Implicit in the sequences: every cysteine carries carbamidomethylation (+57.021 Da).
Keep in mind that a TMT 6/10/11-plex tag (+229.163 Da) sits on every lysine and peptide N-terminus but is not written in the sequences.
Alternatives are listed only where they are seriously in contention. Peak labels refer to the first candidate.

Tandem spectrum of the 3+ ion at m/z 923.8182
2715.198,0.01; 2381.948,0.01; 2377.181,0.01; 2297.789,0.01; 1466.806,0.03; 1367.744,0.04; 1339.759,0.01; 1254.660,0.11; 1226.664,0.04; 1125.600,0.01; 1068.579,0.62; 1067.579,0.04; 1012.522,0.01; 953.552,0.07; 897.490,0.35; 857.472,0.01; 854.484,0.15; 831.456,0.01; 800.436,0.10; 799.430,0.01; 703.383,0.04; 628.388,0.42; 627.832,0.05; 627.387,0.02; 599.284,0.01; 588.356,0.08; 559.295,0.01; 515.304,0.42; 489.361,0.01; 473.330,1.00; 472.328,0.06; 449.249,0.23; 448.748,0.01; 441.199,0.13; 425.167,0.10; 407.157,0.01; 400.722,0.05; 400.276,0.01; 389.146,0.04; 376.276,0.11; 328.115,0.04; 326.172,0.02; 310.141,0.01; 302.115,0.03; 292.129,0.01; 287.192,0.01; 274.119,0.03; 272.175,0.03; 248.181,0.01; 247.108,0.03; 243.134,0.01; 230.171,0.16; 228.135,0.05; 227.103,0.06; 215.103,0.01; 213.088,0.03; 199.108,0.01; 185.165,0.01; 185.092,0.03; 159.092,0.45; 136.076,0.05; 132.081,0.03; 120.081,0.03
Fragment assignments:
y1 +K 376.276
y2 +P 473.330
y3 +D 588.356
y4 +D 703.383
y5 +P 800.436
y5++ 400.722
y6 +P 897.490
y6++ 449.249
y7 +D 1012.522
b1 +G 287.192
b2 +L 400.276
b3 +D 515.304
b4 +I 628.388
b6 +PE 854.484
b7 +V 953.552
b8 +D 1068.579
b9 +W 1254.660
b10 +I 1367.744
b11 +V 1466.806
a9 1226.664
int DP-CO 185.092
int PE-CO 199.108
int DP 213.088
int VD 215.103
int PE 227.103
int VQ 228.135
int DW-CO 274.119
int QY 292.129
int DW 302.115
int DPP 310.141
int DIP 326.172
int PDD 328.115
int QYD 407.157
int DPPD 425.167
int PEVD 441.199
Imm-Y 136.076
Imm-W 159.092
intact tag 230.171
Peptide call: GLDIPEVDWIVQYDPPDDPK
Certainty: 0.99
Other possibilities: none found
PTMs: only the fixed ones
Mass error: +0.5 ppm
Share of listed intensity explained: 91%
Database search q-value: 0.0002
Protein: ATP-dependent RNA helicase DDX18 (DDX18, Q9NVP1)
Residues: 488-507
Organism: Homo sapiens
Precursor neutral mass: 2768.433 Da

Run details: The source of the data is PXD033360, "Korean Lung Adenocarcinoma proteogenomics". Sample species: Homo sapiens. Experimental condition: material: lung tissue; clinical group: never-smoker lung adenocarcinoma without EGFR or ALK alteration; extract: tryptic peptides, high-pH reversed-phase fraction, global proteome; fraction: 10. The digesting enzyme was trypsin. The measurements used Q Exactive as the mass spectrometer and HCD for fragmentation.